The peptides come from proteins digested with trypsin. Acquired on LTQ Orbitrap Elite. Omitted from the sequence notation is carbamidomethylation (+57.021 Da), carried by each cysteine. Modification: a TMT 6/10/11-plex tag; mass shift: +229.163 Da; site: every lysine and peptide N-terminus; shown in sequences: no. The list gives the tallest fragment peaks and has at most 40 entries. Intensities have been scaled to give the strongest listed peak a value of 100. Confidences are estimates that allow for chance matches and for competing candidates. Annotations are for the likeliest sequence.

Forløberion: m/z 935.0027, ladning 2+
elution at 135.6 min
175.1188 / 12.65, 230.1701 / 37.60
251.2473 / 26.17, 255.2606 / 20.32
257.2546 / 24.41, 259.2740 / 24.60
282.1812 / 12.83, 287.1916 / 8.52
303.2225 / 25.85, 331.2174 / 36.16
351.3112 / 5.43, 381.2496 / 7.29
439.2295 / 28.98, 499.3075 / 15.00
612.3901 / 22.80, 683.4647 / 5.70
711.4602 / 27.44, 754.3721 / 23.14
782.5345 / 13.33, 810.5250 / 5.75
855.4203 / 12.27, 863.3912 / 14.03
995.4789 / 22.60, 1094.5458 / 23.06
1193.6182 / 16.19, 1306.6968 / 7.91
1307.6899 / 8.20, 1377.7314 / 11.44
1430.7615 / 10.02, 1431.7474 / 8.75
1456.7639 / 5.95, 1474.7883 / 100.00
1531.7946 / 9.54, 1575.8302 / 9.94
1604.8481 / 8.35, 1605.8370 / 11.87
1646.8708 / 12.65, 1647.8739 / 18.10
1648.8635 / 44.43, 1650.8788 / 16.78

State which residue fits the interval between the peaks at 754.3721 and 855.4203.
The spacing of 101.0482 matches threonine (T), whose residue mass is 101.0477.

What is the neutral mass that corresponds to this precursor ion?
Neutral mass = 2 × (m/z − 1.00728) = 1867.991 Da.

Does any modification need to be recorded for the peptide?
Yes, modified as follows: oxidation on M8.

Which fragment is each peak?
175.1188 y1, 439.2295 y3, 754.3721 y6, 855.4203 y7, 331.2174 b1, 499.3075 b3, 612.3901 b4, 711.4602 b5, 810.5250 b6, 995.4789 y9-CH4SO, 1094.5458 y10-CH4SO, 1193.6182 y11-CH4SO, 1306.6968 y12-CH4SO, 1377.7314 y13-CH4SO, 1474.7883 y14-CH4SO, 303.2225 a1, 683.4647 a5, 782.5345 a6, 282.1812 PAL internal, 381.2496 PALV internal, 230.1701 whole tag, 1307.6899 y12-CH4SO isotope

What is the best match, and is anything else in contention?
TPALVVGM[Oxidation]TSLDTYR (near certain)

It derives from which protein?
H-type lectin domain-containing protein (MGAL_10B088974, A0A8B6FPG5), residues 189 to 203; it is shared, with other genes numbering 1.